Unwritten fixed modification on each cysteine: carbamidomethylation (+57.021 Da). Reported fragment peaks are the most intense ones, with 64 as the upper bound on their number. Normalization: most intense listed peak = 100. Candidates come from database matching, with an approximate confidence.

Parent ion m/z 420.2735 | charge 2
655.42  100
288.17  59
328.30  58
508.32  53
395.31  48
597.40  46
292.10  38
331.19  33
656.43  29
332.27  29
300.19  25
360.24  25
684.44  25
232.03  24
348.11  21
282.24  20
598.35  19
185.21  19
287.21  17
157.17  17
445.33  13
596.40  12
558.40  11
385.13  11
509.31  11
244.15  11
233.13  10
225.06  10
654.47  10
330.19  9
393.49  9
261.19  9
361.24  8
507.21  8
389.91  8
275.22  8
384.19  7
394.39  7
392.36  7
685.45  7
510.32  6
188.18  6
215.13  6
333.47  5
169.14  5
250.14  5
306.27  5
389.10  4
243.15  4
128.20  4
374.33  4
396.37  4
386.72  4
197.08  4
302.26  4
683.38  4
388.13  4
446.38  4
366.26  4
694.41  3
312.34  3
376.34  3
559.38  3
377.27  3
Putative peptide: ALFLIPR[Label:13C(6)15N(4)] [0.99]
Explained intensity: 42%
Bonds covered: 4 of 6
Peak annotations: a2 157.17, y1 or b2 185.21, y2 282.24, y5²⁺ 328.30, b3 332.27, y3 395.31, y3 iso1 396.37, b4 445.33, b4 iso1 446.38, y4 508.32, y4 iso1 509.31, b5 558.40, b5 iso1 559.38, y5 655.42, y5 iso1 656.43

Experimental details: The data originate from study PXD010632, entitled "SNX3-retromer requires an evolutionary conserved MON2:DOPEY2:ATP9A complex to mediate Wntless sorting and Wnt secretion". The analysed material came from Homo sapiens. Sample conditions: strain: RPE-1; material: cell lysate; extract: GFP nanotrap immunoprecipitation; silac channels: GFP (light), GFP-SNX3 (medium), GFP-SNX12 (heavy). enzyme=trypsin. For these measurements the instrument was LTQ Orbitrap Velos and fragmentation was done by CID. MS2 resolution: low (0.5 m/z tolerance).